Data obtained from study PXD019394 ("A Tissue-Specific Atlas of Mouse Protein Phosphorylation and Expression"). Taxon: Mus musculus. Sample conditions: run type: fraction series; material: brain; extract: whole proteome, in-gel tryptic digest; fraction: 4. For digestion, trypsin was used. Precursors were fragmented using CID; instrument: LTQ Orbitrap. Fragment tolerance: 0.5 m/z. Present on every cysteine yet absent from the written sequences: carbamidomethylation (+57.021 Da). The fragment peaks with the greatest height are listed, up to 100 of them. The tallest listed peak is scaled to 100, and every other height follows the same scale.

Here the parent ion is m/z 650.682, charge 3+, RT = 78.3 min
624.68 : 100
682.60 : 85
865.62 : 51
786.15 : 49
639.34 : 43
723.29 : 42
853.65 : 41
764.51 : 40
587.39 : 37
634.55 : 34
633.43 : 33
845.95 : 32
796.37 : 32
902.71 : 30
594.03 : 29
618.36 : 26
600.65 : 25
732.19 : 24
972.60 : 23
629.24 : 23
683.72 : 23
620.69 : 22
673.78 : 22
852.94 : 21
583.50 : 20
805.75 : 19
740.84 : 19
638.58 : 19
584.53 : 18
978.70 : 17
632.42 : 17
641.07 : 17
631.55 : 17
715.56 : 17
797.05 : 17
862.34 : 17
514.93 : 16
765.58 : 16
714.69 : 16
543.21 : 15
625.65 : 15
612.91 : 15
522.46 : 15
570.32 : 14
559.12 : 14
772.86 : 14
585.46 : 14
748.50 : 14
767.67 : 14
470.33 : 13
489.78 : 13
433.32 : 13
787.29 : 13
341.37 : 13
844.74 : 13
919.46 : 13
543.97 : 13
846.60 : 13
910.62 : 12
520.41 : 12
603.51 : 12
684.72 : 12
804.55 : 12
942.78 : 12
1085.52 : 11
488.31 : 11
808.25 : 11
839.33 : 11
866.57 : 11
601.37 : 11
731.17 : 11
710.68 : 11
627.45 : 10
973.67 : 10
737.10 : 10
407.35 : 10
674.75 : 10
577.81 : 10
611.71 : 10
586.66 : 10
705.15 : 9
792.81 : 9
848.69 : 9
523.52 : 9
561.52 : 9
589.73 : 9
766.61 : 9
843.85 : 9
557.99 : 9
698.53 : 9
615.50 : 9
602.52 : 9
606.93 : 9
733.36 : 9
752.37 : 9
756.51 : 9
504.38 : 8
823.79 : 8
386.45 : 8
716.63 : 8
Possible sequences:
1. INLFVGAEQLTNQDFLK (99%)
From protein: Voltage-dependent calcium channel subunit alpha-2/delta-3 (Cacna2d3, Q9Z1L5)
Fragment matches: 341.37 [b3] | 407.35 [y3] | 488.31 [b4] | 522.46 [y4] | 587.39 [b5] | 594.03 [b11^2+] | 618.36 [y10^2+] | 682.60 [y12^2+] | 715.56 [b7] | 716.63 [b7 iso1] | 732.19 [y13^2+] | 764.51 [y6] | 765.58 [y6 iso1] | 805.75 [y14^2+] | 845.95 [b15^2+] | 865.62 [y7] | 866.57 [y7 iso1] | 902.71 [b16^2+] | 972.60 [b9] | 973.67 [b9 iso1] | 978.70 [y8]